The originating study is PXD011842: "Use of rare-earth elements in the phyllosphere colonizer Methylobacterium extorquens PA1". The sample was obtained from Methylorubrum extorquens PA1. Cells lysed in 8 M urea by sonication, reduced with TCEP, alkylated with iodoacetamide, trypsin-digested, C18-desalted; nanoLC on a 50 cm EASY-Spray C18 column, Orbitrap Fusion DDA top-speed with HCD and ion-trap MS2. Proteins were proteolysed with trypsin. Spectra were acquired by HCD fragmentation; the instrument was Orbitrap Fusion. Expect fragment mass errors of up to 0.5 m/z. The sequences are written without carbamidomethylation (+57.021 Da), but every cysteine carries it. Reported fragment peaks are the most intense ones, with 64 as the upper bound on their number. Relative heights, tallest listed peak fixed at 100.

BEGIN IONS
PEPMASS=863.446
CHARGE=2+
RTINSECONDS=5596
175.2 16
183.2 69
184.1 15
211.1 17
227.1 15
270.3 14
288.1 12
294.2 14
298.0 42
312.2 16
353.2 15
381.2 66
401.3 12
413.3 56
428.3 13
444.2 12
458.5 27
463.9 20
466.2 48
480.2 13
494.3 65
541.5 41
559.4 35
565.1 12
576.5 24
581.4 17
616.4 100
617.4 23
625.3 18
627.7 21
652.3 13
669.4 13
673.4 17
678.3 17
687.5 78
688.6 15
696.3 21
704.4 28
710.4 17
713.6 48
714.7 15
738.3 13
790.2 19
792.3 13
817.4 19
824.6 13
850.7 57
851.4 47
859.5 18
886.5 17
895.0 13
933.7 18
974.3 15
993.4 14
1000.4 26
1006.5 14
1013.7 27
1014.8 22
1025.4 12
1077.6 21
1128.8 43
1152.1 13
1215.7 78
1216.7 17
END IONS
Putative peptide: QTAPLSDYYAGTGLLR
Assignment confidence: 0.99
Lower-ranked matches: -
Monoisotopic mass: 1724.8733 Da | Explained intensity: 48% | Backbone bonds with an ion: 11 of 15 | Taxon: Methylorubrum extorquens | Observed mass: 1724.877 Da
Fragment matches:
m/z 616.4: y6
m/z 1215.7: y11
m/z 687.5: y7
m/z 381.2: b4-NH3
m/z 494.3: b5-NH3
m/z 850.7: y8
m/z 713.6: b7 or y13²⁺
m/z 1128.8: y10
m/z 559.4: y5
m/z 1013.7: y9
m/z 458.5: y4
m/z 617.4: y6 iso1
m/z 1014.8: y9 iso1
m/z 696.3: b7-NH3
m/z 859.5: b8-NH3
m/z 581.4: b6-NH3
m/z 1216.7: y11 iso1
m/z 175.2: y1
m/z 688.6: y7 iso1
m/z 270.3: y2-H2O
m/z 565.1: y10²⁺
m/z 288.1: y2
m/z 401.3: y3